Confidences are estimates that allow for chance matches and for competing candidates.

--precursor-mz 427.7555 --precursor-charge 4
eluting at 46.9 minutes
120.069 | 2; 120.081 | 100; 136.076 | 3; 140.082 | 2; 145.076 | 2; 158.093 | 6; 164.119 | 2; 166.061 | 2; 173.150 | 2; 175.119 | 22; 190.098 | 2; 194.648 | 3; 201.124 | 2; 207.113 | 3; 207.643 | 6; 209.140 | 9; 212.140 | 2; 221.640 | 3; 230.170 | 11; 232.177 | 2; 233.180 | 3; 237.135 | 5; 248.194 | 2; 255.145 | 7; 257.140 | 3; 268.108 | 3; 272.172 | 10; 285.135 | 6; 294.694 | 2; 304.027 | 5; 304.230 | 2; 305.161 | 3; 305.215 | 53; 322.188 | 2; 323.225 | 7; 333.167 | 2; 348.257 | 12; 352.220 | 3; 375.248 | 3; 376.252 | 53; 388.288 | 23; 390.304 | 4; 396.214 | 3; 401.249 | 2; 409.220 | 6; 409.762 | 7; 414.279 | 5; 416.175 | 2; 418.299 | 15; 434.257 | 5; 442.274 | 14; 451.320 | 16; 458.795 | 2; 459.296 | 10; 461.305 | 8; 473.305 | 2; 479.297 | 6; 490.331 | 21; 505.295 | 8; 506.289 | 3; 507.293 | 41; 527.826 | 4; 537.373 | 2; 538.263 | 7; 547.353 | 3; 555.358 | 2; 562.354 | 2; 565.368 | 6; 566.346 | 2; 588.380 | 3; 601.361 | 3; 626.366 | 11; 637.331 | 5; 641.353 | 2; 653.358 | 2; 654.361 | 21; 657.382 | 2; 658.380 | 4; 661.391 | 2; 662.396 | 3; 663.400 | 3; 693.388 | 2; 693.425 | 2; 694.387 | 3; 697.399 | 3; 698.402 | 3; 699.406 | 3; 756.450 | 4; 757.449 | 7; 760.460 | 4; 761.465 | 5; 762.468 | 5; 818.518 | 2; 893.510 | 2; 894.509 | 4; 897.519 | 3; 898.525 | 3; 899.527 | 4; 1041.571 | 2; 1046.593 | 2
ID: (tmtpro)-AMFHVNK(tmtpro)PR
Confidence: near certain
Molecular formula: C65[13C]14H128N18[15N]4O17S
Monoisotopic mass: 1706.9900 Da
Intensity explained: 56%
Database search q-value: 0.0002
Observed mass: 1706.993 Da
Residues whose order the peaks leave open: N6-K7
Labelled peaks:
  120.081 imm. F
  158.093 y1-NH3+
  175.119 y1+
  209.140 HV-CO internal
  237.135 HV internal
  255.145 y2-NH3+
  257.140 FH-CO internal
  272.172 y2+
  285.135 FH internal
  305.215 cleaved tag
  348.257 a1+
  352.220 y6+++
  376.252 b1+
  396.214 b4++
  409.762 y4++
  416.175 MFH internal
  459.296 y5++
  479.297 a2+
  507.293 b2+
  527.826 y6++
  547.353 NK(tmtpro) internal
  601.361 y7++
  626.366 a3+
  654.361 b3+
  818.518 y4+

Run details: In terms of species, the sample is from Rattus norvegicus. Sample details: strain: Wistar (RjHan:WI), male; material: liver; fraction: 1. Protein digestion was performed with trypsin. Fragment spectra were generated by HCD and measured on Q Exactive HF.